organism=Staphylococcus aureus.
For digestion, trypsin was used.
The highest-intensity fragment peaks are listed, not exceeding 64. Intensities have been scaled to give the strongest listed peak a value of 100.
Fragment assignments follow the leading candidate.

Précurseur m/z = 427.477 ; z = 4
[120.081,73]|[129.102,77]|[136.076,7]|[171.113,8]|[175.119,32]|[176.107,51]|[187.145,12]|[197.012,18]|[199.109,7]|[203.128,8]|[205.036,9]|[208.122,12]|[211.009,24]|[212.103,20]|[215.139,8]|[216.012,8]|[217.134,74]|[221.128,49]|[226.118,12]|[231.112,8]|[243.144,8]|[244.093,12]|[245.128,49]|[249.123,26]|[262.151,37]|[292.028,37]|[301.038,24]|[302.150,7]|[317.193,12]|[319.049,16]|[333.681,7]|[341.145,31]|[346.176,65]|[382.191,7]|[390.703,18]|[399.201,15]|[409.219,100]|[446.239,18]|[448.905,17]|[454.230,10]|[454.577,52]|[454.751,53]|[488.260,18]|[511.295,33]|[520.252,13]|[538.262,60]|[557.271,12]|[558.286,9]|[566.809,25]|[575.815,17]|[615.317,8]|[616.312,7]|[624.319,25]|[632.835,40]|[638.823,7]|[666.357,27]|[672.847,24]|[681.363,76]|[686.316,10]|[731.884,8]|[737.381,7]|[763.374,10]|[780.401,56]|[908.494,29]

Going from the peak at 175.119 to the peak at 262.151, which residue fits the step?
Between the peaks lies a gap of 87.032, matching serine (S), for which the residue mass is 87.032.

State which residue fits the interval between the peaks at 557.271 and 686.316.
The separation is 129.045, consistent with glutamate (E) at residue mass 129.043.

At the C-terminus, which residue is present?
Arginine (R).

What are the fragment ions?
120.081 immonium F; 171.113 TP-CO internal; 175.119 y1; 199.109 TP internal; 212.103 PN internal; 217.134 a2; 221.128 FT-CO internal; 231.112 FT-H2O internal; 243.144 KN internal; 244.093 NE internal; 245.128 b2; 249.123 FT internal; 262.151 y2; 333.681 y5^2; 341.145 PNE internal; 346.176 b3; 382.191 y6-NH3^2; 390.703 y6^2; 409.219 y3; 446.239 y7-NH3^2; 454.230 PNEI internal; 454.577 y11^3; 454.751 y7^2; 488.260 y12^3; 511.295 y8^2; 520.252 y4-H2O; 538.262 y4; 557.271 b5; 566.809 y9-H2O^2; 575.815 y9^2; 624.319 y10-NH3^2; 632.835 y10^2; 666.357 y5; 672.847 y11-NH3^2; 681.363 y11^2; 686.316 b6; 731.884 y12^2; 763.374 y6-NH3; 780.401 y6; 908.494 y7

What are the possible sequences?
PFTPNEIKNKEFSR, probability 99%

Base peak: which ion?
m/z 409.219 is labelled y3, which refers to the last 3 residues (FSR), charge 1+.

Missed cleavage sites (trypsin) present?
2 left uncut: after K8 and K10.